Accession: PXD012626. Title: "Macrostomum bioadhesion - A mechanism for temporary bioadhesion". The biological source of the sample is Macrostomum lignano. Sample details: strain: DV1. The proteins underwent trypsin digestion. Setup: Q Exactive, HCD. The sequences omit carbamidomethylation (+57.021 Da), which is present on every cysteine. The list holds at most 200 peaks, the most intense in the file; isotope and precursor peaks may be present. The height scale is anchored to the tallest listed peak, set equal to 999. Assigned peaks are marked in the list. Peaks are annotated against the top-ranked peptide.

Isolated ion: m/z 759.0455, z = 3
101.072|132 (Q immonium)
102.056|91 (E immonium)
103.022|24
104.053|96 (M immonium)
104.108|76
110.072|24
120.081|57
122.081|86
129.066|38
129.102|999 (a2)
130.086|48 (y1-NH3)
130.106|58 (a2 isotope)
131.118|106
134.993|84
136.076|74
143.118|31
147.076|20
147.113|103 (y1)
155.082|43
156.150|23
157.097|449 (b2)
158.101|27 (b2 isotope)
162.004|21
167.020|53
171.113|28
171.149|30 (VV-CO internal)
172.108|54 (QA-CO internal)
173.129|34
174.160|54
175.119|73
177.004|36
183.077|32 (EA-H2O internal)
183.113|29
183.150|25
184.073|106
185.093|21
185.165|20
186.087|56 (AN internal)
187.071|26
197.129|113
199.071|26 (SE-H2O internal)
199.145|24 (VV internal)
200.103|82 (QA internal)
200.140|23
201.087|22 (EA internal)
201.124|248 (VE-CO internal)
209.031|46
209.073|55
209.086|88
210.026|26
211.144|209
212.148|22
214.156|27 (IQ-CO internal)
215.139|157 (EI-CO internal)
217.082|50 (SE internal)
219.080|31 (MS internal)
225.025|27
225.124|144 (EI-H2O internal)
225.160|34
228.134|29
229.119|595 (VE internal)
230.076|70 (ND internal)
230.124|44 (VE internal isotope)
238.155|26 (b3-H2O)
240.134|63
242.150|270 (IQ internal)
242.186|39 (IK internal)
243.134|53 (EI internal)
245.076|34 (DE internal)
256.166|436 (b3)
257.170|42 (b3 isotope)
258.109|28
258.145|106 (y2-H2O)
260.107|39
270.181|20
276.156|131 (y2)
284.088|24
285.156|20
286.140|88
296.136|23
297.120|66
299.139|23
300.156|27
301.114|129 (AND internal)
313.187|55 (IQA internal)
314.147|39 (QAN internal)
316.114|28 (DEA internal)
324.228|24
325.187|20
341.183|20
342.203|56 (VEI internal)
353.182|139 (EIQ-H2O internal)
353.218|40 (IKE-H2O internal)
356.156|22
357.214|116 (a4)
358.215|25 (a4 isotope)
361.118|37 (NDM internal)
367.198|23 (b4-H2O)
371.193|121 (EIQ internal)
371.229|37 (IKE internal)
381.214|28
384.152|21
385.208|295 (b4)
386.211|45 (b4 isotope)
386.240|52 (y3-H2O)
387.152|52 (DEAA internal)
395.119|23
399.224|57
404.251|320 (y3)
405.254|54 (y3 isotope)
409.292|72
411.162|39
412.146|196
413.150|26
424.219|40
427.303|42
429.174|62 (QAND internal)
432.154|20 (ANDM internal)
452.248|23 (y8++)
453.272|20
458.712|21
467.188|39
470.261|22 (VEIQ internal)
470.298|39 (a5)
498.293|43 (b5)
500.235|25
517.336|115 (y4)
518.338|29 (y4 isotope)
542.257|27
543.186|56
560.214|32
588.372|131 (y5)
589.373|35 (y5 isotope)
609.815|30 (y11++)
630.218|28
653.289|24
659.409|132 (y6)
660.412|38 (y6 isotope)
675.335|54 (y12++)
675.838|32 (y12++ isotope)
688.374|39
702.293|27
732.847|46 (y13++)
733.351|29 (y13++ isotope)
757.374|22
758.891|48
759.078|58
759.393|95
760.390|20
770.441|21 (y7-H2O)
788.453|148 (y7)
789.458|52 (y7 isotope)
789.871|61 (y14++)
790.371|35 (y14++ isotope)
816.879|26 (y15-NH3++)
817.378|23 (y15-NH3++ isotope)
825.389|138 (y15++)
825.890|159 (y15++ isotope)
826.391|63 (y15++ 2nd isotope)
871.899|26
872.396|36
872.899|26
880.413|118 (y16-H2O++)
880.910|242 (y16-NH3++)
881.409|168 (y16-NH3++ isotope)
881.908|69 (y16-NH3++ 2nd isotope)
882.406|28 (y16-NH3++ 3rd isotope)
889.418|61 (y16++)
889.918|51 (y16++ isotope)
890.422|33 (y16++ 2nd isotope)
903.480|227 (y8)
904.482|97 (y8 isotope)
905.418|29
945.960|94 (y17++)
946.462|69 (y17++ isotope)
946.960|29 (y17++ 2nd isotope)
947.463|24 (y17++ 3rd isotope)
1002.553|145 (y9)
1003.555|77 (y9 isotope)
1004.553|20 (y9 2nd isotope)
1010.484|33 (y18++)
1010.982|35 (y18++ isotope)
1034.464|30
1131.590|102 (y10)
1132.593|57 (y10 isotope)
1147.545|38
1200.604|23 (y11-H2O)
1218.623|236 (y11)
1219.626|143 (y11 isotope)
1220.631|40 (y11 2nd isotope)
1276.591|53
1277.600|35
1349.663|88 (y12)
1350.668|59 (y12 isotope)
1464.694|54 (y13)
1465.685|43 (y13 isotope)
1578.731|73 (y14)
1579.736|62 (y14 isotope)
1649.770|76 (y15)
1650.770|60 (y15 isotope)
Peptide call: GVVEIQANDMSEVDEAAIKEK
How sure: confident, 99%
Mods: none
Monoisotopic mass: 2274.1049 Da
Intensity explained: 74%
Bonds covered: 19 of 20
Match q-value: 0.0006
Neutral mass: 2274.115 Da